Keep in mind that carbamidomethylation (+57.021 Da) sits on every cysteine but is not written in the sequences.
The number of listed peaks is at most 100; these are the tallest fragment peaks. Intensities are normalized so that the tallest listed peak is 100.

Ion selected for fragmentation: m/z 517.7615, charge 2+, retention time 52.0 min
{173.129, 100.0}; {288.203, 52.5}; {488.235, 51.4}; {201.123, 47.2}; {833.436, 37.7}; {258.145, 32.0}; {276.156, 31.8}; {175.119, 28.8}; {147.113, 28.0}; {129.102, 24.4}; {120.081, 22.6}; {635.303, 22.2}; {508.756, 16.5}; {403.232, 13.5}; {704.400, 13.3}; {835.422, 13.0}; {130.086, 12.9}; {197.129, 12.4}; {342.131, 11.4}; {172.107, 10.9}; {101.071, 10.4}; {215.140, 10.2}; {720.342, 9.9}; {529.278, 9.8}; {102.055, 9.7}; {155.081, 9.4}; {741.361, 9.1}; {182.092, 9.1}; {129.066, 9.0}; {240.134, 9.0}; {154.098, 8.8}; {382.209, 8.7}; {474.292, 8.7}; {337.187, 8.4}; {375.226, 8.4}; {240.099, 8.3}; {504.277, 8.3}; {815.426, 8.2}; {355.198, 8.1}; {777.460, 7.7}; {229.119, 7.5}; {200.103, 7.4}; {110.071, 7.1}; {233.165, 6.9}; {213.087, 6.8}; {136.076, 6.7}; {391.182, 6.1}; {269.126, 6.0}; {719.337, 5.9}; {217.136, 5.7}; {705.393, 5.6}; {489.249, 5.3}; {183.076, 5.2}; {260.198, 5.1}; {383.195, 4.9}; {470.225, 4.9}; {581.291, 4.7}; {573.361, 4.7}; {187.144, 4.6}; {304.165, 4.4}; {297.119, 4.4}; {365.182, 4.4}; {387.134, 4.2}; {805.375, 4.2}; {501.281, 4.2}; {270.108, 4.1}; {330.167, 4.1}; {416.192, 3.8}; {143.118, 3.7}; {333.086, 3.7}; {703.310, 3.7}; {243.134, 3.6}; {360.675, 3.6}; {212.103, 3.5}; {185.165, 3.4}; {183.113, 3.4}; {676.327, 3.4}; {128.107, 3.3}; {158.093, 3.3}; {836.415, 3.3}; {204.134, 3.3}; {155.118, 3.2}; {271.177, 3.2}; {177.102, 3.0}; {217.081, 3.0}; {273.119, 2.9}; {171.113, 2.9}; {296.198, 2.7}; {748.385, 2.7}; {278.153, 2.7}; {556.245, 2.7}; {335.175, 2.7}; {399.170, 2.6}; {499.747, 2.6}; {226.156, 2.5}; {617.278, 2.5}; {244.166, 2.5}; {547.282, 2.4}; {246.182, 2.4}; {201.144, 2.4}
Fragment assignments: a1+ = 101.071 | imm E = 102.055 | imm F = 120.081 | y1-H2O+ = 129.102 | y1-NH3+ = 130.086 | y1+ = 147.113 | a2+ = 172.107 | b2-H2O+ = 182.092 | b2-NH3+ = 183.076 | b2+ = 200.103 | y2-H2O+ = 258.145 | b3-H2O+ = 269.126 | b3-NH3+ = 270.108 | y2+ = 276.156 | internal-PDE = 342.131 | b4-H2O+ = 382.209 | b4-NH3+ = 383.195 | y3+ = 391.182 | y4-H2O+ = 470.225 | y4+ = 488.235 | precursor-H2O++ = 508.756 | b5-H2O+ = 529.278 | b5+ = 547.282 | y5+ = 635.303 | b7-H2O+ = 741.361 | y6+ = 748.385 | y7+ = 835.422
Peptide candidates: {"QASLFPDEK": "99%"}
Error: +0.4 ppm | Protein: Exosome complex component 10 (EXOSC10, Q01780) | Location: 634-642 | Observed mass: 1033.508 Da

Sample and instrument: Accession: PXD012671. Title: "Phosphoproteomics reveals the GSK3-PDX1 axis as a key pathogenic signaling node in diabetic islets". The study covers Homo sapiens and Mus musculus. Recorded for this sample: material: pancreatic islets. Protease used: trypsin. Instrument used: Q Exactive. Fragmentation used: HCD.